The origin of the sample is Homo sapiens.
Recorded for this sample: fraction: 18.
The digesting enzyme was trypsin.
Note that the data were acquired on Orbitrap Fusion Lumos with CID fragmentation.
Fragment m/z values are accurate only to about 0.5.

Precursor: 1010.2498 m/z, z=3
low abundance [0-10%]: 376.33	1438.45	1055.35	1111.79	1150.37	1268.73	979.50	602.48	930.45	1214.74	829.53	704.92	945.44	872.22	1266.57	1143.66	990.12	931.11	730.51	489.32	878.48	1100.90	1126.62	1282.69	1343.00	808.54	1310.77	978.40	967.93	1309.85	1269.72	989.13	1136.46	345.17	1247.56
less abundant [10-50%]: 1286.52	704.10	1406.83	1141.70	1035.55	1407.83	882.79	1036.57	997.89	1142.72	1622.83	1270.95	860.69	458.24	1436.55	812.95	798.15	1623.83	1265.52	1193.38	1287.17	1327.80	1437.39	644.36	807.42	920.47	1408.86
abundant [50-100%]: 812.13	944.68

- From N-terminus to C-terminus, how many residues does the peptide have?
  Residues: 20.

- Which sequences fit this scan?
  (+229.16)-DLWYLDTEK(+229.16)PPAPSQVQLIK(+229.16) (firm, 99%)

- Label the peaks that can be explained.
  [(345.17, "b1"), (376.33, "y1"), (458.24, "b2"), (489.32, "y2"), (602.48, "y3"), (644.36, "b3"), (704.10, "y11²⁺"), (730.51, "y4"), (807.42, "b4"), (808.54, "b4 13C"), (812.13, "b9²⁺"), (829.53, "y5"), (860.69, "b10²⁺"), (882.79, "y12²⁺"), (920.47, "b5"), (944.68, "b12²⁺"), (997.89, "y14²⁺"), (1035.55, "b6"), (1055.35, "y15²⁺"), (1111.79, "y16²⁺"), (1136.46, "b7"), (1141.70, "y8"), (1142.72, "y8 13C"), (1150.37, "b16²⁺"), (1193.38, "y17²⁺"), (1247.56, "b8-H2O"), (1265.52, "b8"), (1266.57, "b8 13C"), (1270.95, "b18²⁺"), (1286.52, "y18²⁺"), (1309.85, "y10"), (1310.77, "y10 13C"), (1343.00, "y19²⁺"), (1406.83, "y11"), (1407.83, "y11 13C"), (1622.83, "b9"), (1623.83, "b9 13C")]

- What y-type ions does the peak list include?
  y1, y2, y3, y4, y5, y8, y10, y11, y12, y14, y15, y16, y17, y18 and y19.

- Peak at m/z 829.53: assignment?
  Identity of m/z 829.53: y5 - the last 5 residues (VQLIK), charge 1+.

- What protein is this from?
  Host cell factor 2 (HCFC2, Q9Y5Z7), residues 348 to 367.